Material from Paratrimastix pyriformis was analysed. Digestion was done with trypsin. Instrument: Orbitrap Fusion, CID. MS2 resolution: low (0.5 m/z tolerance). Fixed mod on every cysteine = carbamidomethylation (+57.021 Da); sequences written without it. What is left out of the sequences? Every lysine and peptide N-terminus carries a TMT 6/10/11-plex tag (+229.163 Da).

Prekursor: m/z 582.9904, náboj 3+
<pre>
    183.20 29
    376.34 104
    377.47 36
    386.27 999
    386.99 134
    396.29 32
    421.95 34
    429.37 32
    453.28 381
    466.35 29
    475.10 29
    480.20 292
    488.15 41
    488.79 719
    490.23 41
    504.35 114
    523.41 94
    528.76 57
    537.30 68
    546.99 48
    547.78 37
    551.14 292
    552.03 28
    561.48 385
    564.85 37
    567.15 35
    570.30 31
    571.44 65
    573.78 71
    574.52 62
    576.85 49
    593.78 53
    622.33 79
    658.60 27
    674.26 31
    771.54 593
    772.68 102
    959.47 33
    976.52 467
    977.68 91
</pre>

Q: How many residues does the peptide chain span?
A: 13 residues.

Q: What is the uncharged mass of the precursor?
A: The expression (m/z − 1.00728) × 3 evaluates to 1745.949 Da.

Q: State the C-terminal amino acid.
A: Lysine, i.e. K.

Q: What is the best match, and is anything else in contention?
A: AQSAM(+15.99)NGAPLGQK
Estimated confidence: high, 99%

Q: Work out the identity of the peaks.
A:
376.34	y1
377.47	y1 isotope
386.27	y5^2
421.95	y6^2
429.37	b2
453.28	b7^2
480.20	b8-H2O^2 or b8-NH3^2
488.79	b8^2
504.35	y2
537.30	b9^2
561.48	y3
570.30	b4-NH3
593.78	b10^2
622.33	b11^2
771.54	y5
772.68	y5 isotope
959.47	b8-NH3
976.52	b8
977.68	b8 isotope

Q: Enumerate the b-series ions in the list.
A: b2, b7, b8, b9, b10 and b11.

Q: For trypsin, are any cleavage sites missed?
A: It has none.

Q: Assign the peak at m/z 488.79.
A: The ion observed at m/z 488.79 is b8^2. It represents the first 8 residues (AQSAMNGA), charge 2+.